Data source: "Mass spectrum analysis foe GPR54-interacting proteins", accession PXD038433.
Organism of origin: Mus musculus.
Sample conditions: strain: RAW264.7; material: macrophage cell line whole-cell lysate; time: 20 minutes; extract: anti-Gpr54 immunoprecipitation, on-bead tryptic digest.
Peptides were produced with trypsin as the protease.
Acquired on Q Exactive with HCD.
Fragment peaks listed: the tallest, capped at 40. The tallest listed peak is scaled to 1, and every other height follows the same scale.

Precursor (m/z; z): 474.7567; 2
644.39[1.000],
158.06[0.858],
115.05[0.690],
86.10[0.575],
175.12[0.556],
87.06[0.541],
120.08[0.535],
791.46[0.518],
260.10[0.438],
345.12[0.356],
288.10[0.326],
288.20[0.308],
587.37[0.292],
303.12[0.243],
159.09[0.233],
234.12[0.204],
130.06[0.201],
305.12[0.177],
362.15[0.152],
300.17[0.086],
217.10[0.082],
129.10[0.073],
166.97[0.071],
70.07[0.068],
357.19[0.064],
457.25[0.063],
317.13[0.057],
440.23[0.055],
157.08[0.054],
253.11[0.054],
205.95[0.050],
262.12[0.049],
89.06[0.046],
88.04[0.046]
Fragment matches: 175.12: y(1), 288.20: y(2), 587.37: y(4), 644.39: y(5), 791.46: y(6), 158.06: b(1), 305.12: b(2), 362.15: b(3), 457.25: y(3)-NH3, 288.10: b(2)-NH3, 345.12: b(3)-NH3, 130.06: a(1), 300.17: internal IW, 357.19: internal GIW, 86.10: imm(L/I), 87.06: imm(N), 120.08: imm(F), 159.09: imm(W)
Sequences that fit:
1. (carb)-NFGIWLR [very likely, 85%]
Mods: carbamylation on the N-terminus
Chemical formula: C45H65N13O10
Cleavages seen: 5 of 6
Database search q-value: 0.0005
From protein: Large ribosomal subunit protein eL20 (Rpl18a, P62717)
Observed mass: 947.499 Da
Residues whose order the peaks leave open: I4-W5